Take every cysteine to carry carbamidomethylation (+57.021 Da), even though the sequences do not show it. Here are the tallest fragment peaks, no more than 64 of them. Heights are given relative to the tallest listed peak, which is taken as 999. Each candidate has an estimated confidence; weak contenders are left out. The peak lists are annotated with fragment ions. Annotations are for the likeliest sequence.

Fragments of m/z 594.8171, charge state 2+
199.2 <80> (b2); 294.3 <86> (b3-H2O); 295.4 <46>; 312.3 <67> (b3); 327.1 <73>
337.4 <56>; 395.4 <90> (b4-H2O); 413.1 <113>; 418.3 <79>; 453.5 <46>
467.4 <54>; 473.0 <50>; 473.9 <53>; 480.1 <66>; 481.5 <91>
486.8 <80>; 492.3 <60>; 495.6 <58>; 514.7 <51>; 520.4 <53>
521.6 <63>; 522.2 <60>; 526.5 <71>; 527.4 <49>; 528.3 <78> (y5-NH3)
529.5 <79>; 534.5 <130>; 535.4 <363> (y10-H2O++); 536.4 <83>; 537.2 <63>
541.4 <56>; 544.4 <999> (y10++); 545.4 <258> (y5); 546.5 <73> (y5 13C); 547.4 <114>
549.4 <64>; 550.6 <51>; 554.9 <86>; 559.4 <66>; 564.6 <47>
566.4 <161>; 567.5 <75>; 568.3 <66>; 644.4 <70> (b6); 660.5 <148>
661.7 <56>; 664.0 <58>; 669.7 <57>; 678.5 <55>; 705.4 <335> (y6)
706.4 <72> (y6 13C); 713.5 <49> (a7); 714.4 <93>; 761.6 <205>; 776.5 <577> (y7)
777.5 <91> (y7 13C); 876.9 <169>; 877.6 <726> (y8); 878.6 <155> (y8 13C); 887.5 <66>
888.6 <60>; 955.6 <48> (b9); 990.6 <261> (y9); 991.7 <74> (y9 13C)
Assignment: TPITACPTISK (prob. 0.99)
Formula: C51H89N13O17S; Calculated monoisotopic mass: 1187.6220 Da; Precursor error: -2.0 ppm; Explained intensity: 57%; Observed mass: 1187.620 Da; Residues whose order the peaks leave open: P7-I9, S10-K11

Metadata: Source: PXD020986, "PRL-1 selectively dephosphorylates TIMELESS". Sample source (organism): Drosophila melanogaster. Sample details: strain: S2; material: cells, immunoprecipitated gel band. Peptides were generated by digestion with trypsin. MS2 spectra: CID, acquired on LTQ Orbitrap Elite. The fragment scans are low resolution (about ±0.5 m/z).